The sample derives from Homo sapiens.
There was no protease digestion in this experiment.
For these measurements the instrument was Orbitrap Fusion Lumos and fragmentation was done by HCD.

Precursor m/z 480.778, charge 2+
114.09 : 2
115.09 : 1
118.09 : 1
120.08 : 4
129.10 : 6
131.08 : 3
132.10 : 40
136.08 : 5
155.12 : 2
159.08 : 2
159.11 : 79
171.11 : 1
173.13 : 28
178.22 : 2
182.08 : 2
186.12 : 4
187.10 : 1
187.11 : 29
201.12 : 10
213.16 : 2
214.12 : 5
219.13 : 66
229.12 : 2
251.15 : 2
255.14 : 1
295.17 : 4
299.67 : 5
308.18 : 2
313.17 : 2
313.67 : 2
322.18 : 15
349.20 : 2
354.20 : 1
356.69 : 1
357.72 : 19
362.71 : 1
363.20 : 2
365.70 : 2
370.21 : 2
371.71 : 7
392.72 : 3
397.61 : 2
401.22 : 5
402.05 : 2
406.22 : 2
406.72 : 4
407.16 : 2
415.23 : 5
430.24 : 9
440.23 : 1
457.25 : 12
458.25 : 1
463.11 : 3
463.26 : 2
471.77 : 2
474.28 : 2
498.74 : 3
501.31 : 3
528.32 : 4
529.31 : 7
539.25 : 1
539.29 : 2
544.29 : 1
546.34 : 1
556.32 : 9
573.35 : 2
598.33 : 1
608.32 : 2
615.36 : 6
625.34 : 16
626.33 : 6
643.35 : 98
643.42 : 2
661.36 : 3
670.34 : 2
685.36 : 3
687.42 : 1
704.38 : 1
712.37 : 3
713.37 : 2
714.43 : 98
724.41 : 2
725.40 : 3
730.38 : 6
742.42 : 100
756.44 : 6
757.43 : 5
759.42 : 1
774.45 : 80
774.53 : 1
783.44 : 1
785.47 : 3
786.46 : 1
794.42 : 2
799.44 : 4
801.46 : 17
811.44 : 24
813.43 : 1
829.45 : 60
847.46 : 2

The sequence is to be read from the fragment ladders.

Precursor m/z = 480.778, charge = 2+, neutral mass = 959.541 Da.

y ions: C-terminus first, starting mass water plus a proton (19.018):
y1 132.10: +113.08 = L/I
y2 219.13: +87.03 = S
y ion 687.42: +468.29 = an unread stretch
y ion 774.45: +87.03 = S
From the final y ion to the full peptide (MH+): 186.10 = a gap that may be W, or S + V (this step gives no order)

b ladder from the N-terminus, baseline proton = 1.007:
b2 187.11: +186.10 = a gap that may be S + V (this step gives no order)
b4 430.24: +243.13 = a gap that may be D + K, or R + S (this step gives no order)
b5 529.31: +99.07 = V
b6 643.35: +114.04 = N
b7 742.42: +99.07 = V
b8 829.45: +87.03 = S
Whole peptide (MH+, less water) minus the last b ion: 113.09 = L/I

From b 430.24, y 687.42 and the neutral mass: 156.10 = R

Result: {186.10}SRVNVSL, incomplete where a mass is shown. Read L as L or I.

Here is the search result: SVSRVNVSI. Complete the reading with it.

SV accounts for the 186.10 gap (calc. 186.100).
The whole peptide comes to 959.540 Da, against 959.541 measured.

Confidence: 0.99
Peak labels: {"114.09": "y1-18", "132.10": "y1", "159.11": "a2", "186.12": "internal VN-28", "187.11": "b2", "201.12": "y2-18", "214.12": "internal VN", "219.13": "y2", "313.17": "b6-18^2", "313.67": "b6-17^2", "322.18": "b6^2", "362.71": "b7-18^2", "363.20": "b7-17^2", "371.71": "b7^2", "406.22": "b8-18^2", "406.72": "b8-17^2", "415.23": "b8^2", "430.24": "b4", "457.25": "internal SRVN", "471.77": "precursor-18^2", "501.31": "a5", "529.31": "b5", "615.36": "a6", "625.34": "b6-18", "626.33": "b6-17", "643.35": "b6", "687.42": "y6", "714.43": "a7", "724.41": "b7-18", "725.40": "b7-17", "742.42": "b7", "756.44": "y7-18", "757.43": "y7-17", "774.45": "y7", "801.46": "a8", "811.44": "b8-18", "829.45": "b8"}